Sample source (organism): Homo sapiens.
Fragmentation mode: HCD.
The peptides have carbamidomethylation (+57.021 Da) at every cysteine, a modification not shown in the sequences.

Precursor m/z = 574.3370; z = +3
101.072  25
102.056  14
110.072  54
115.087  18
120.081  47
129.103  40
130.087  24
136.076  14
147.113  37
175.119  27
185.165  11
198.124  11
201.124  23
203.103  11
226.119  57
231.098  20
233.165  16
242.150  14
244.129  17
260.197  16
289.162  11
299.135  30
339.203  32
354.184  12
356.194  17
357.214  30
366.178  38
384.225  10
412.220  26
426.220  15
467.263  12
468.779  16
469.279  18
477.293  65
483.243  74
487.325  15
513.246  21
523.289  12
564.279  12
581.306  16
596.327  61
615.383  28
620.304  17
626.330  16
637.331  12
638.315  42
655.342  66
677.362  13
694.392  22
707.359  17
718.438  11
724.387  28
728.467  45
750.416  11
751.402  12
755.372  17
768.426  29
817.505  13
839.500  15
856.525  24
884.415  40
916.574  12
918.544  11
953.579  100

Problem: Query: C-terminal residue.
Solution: That is lysine (K).

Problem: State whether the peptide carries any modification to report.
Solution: Yes, it has deamidation on N1.

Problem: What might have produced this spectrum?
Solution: N(deam)KLPSNLPQLQNLIK (very high, 99%)

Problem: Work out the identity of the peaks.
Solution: imm Q at 101.072, y1-H2O at 129.103, y1-NH3 at 130.087, y1 at 147.113, b2-H2O at 226.119, internal QL at 242.150, b2 at 244.129, y2 at 260.197, internal PSN at 299.135, b3-H2O at 339.203, internal LQN at 356.194, b3 at 357.214, internal LPSN at 412.220, internal PQLQ at 467.263, y8-NH3^2 at 468.779, internal LQNL at 469.279, y8^2 at 477.293, y4 at 487.325, b5-H2O at 523.289, internal PQLQN at 581.306, y5 at 615.383, b6-H2O at 637.331, b6-NH3 at 638.315, b6 at 655.342, internal PQLQNL at 694.392, y6 at 728.467, b7-H2O at 750.416, b7-NH3 at 751.402, b7 at 768.426, y7-NH3 at 839.500, y7 at 856.525, y8 at 953.579